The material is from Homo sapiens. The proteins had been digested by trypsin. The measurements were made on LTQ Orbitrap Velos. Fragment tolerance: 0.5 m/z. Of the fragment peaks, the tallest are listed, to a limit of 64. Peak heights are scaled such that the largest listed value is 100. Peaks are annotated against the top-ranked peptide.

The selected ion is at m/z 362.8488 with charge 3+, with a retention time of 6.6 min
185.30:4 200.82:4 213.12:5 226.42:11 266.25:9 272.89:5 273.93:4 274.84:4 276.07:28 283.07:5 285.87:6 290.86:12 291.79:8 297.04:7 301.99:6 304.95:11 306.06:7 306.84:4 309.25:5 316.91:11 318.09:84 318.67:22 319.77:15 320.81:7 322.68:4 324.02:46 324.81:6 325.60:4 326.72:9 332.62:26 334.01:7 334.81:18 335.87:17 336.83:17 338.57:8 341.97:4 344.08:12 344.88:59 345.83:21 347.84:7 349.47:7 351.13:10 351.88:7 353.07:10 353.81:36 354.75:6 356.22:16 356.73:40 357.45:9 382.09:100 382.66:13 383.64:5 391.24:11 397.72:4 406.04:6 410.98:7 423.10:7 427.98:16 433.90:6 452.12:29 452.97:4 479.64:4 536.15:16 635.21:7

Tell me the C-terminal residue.
Arginine, i.e. R.

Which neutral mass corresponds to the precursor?
Neutral mass: 1085.525 Da; formula: (m/z − 1.00728) × 3.

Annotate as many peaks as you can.
276.07 is y2; 423.10 is y3; 635.21 is y5; 318.09 is y5++; 479.64 is y8++; 452.12 is b4; 226.42 is b4++; 332.62 is b6++; 266.25 is b2 or b5-H2O++; 356.73 is p-H2O+++; 452.97 is b4 M+1

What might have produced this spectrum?
KHADPDFTR
Conf.: probable

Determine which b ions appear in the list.
b4 and b6.